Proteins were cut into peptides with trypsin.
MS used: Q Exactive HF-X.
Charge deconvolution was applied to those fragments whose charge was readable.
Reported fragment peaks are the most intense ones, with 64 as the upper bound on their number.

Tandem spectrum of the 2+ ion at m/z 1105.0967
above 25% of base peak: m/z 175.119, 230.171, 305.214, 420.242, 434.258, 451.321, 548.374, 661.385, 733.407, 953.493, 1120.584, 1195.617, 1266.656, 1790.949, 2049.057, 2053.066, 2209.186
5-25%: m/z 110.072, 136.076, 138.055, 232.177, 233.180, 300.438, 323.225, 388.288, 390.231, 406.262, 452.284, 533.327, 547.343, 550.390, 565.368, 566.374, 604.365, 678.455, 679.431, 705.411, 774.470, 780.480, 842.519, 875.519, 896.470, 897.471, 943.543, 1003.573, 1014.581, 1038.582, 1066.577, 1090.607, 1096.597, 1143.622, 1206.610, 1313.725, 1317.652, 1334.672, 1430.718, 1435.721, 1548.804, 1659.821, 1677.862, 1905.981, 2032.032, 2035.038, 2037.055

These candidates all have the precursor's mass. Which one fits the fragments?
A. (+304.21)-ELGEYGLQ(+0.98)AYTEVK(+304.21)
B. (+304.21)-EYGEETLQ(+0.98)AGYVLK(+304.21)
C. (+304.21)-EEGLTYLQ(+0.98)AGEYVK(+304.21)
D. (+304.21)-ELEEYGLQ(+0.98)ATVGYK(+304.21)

The peptide is (+304.21)-ELGEYGLQ(+0.98)AYTEVK(+304.21) (A).

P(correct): 0.99
What each peak is: prec (2209.186), y1 (451.321), b1 (434.258), b4 (733.407), b8 (1195.617), b6 (953.493), intact tag (305.214), b9 (1266.656), y2 (550.390), y4 (780.480), b7 (1066.577), b2 (547.343), y5 (943.543), y6 (1014.581), b5 M+1 (897.471), b3 (604.365), b12 (1659.821), b5 (896.470), a4 (705.411), y3 (679.431), a1 (406.262), y9 (1313.725), imm(Y) (136.076), a7 (1038.582), prec-NH3(2+) (1096.597), y7 (1143.622)